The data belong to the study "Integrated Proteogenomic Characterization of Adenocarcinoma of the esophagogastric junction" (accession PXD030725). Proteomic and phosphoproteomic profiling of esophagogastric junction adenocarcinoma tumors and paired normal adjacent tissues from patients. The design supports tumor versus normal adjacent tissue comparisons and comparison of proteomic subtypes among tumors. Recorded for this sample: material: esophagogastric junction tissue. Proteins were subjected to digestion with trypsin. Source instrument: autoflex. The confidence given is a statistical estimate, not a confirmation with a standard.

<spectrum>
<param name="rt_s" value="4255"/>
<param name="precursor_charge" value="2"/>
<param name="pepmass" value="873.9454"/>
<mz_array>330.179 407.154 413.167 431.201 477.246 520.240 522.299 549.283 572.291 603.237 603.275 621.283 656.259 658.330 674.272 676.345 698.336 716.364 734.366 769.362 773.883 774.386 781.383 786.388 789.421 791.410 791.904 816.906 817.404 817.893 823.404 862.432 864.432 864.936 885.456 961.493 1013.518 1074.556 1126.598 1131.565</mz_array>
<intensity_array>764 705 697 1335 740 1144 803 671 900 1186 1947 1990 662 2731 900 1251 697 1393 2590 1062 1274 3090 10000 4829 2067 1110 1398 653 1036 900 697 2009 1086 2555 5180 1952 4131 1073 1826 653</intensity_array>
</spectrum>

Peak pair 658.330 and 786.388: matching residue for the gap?
Taking the difference yields 128.058, in agreement with glutamine (Q), residue mass 128.059.

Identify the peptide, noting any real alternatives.
LSFGDTLQVQNIHGAF 99%

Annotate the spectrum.
y4 431.201, y6 658.330, y7 786.388, y8 885.456, y9 1013.518, y10 1126.598, y14++ 773.883, y15++ 817.404, b5 520.240, b6 621.283, b7 734.366, b8 862.432, b9 961.493, b15++ 791.410, y7-NH3 769.362, b3-H2O 330.179, b6-H2O 603.275, b7-H2O 716.364, parent-H2O++ 864.936, internal-SFGD 407.154

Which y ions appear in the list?
y4, y6, y7, y8, y9, y10, y14 and y15.